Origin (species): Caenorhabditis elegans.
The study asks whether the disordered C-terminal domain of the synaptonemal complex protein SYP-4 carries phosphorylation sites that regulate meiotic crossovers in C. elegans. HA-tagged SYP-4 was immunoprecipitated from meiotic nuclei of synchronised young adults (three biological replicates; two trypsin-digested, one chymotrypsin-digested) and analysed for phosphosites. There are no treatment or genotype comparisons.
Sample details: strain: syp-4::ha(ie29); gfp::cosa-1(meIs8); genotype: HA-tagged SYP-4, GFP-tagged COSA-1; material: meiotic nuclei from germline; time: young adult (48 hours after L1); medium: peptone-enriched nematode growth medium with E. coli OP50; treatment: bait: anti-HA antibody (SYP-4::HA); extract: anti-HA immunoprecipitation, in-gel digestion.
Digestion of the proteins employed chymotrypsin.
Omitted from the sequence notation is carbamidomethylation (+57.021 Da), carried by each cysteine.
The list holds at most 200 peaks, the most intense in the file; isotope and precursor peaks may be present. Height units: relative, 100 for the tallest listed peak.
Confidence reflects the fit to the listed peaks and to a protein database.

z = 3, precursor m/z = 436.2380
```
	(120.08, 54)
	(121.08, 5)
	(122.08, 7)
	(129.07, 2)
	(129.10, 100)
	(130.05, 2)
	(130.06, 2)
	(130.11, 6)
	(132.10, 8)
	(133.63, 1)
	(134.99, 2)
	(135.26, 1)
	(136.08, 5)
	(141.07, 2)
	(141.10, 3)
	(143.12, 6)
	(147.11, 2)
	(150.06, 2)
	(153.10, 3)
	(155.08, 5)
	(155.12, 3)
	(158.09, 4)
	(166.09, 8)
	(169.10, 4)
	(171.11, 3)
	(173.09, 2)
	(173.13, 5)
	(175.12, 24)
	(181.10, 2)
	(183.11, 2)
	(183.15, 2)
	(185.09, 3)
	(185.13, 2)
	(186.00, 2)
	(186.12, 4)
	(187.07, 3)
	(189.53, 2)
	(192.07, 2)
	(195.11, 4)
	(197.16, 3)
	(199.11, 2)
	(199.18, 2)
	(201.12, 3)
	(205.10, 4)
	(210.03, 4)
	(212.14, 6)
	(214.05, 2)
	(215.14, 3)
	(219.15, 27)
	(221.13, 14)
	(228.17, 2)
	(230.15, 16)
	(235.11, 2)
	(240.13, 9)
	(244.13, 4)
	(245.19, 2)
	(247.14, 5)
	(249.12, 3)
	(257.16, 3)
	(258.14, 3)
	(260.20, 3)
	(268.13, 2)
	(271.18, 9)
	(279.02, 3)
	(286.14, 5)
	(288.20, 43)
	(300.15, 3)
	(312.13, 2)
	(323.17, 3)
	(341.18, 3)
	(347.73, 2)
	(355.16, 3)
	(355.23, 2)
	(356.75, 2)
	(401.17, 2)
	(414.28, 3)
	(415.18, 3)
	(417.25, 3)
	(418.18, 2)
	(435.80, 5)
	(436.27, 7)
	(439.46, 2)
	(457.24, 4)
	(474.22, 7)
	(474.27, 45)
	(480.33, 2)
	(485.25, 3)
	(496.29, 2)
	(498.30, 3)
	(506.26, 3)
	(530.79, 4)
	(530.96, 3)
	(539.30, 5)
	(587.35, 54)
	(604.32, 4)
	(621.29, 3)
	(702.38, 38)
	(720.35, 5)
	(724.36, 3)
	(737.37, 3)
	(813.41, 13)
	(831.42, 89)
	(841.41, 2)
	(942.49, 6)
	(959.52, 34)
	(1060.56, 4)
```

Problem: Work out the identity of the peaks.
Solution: 831.42 y7, 587.35 y5, 120.08 immonium F, 474.27 y4, 288.20 y2, 702.38 y6, 959.52 y8, 219.15 a2, 175.12 y1, 230.15 internal TK, 221.13 internal FT-CO, 813.41 y7-H2O, 240.13 internal KE-H2O, 271.18 y2-NH3, 474.22 internal TKED, 212.14 internal TK-H2O, 143.12 internal LG-CO, 942.49 y8-NH3, 720.35 b6, 121.08 immonium F 13C, 286.14 internal DLG, 247.14 b2, 457.24 y4-NH3, 604.32 y10(2+), 158.09 y1-NH3, 530.79 y9(2+), 1060.56 y9, 506.26 internal FTKE, 249.12 internal FT, 258.14 internal KE, 417.25 y3, 187.07 internal GE, 171.11 internal LG, 415.18 internal EDLG, 300.15 internal LGE

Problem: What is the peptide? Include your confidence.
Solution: VFTKEDLGEIR
Assignment confidence: almost certain, 99%

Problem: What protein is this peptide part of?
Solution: Large ribosomal subunit protein uL10 (rplp-0, Q93572), residues 89 to 99.